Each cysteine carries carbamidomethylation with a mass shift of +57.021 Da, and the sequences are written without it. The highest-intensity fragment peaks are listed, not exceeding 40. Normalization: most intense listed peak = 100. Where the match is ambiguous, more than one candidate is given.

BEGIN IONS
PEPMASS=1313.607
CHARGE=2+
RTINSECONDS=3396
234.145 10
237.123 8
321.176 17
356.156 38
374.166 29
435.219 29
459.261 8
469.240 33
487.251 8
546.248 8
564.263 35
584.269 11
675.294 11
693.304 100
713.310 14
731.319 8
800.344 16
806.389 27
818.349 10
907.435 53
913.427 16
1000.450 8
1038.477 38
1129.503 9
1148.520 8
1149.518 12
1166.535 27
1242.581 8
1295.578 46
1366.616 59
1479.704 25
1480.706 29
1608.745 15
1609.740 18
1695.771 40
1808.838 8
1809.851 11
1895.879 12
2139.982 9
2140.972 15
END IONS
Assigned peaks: 234.15 y2 +SK, 321.18 y3 +S, 435.22 y4 +N, 564.26 y5 +E, 693.30 y6 +E, 806.39 y7 +I, 907.44 y8 +T, 1038.48 y9 +M, 1166.54 y10 +Q, 1295.58 y11 +E, 1366.62 y12 +A, 1479.70 y13 +L, 1608.75 y14 +E, 1695.77 y15 +S, 1895.88 y17 +SL, 374.17 b4, 487.25 b5 +I, 731.32 b7 +DE, 818.35 b8 +S, 546.25 y5-H2O, 675.29 y6-H2O, 1148.52 y10-H2O, 1149.52 y10-NH3, 356.16 b4-H2O, 469.24 b5-H2O, 584.27 b6-H2O, 713.31 b7-H2O, 800.34 b8-H2O, 913.43 b9-H2O, 1000.45 b10-H2O, 1129.50 b11-H2O, 1242.58 b12-H2O, 1480.71 y13 iso1, 1609.74 y14 iso1
Best match: GSQTIDESLSELAEQMTIEENSSK
Estimated confidence: confident, 99%
Mods: none | Formula: C106H176N28O47S | Matched intensity: 93% | Source protein: Cyclin-dependent kinase 17 (CDK17, Q00537) | Residues: 14-37 | Taxon: Homo sapiens | Residues whose order the peaks leave open: G1-T4, D6-E7, S23-K24

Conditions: The material is from Homo sapiens. The digestion used trypsin. Dissociation method: HCD.